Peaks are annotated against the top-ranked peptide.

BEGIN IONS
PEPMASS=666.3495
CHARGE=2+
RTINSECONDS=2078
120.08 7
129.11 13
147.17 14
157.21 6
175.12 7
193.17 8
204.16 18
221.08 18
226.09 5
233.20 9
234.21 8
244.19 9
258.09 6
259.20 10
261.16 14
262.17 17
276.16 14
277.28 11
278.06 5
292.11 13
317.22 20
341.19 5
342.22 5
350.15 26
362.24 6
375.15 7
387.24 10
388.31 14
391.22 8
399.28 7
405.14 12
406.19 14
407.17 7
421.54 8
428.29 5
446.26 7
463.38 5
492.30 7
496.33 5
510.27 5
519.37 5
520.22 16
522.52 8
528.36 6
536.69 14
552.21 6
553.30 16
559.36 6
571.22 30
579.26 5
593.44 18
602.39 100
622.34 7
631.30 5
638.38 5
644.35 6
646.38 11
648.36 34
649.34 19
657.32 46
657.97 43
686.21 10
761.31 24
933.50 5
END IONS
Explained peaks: 147.17 -> y(1) +K | 646.38 -> y(5) | 761.31 -> y(6) +D | 933.50 -> y(8) +GD | 399.28 -> b(3) +RIE | 571.22 -> b(5) +GD | 686.21 -> b(6) +D | 593.44 -> b(10)++ | 553.30 -> b(5)-H2O | 428.29 -> a(4) | 129.11 -> a(1) or y(1)-H2O | 657.32 -> p-H2O++
Leading candidate: RIEGDDRTELK
How sure: very high
Mods: none
Monoisotopic mass: 1330.6841 Da
Backbone bonds with an ion: 4 of 10
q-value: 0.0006
Neutral mass: 1330.684 Da

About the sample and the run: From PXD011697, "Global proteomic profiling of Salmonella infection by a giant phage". This sample is of Salmonella phage SPN3US origin. The sample: material: cells; medium: M9CA medium with glucose. The digesting enzyme was trypsin. Run on Orbitrap Fusion Lumos. Low-resolution MS/MS; allow 0.5 m/z on fragment masses.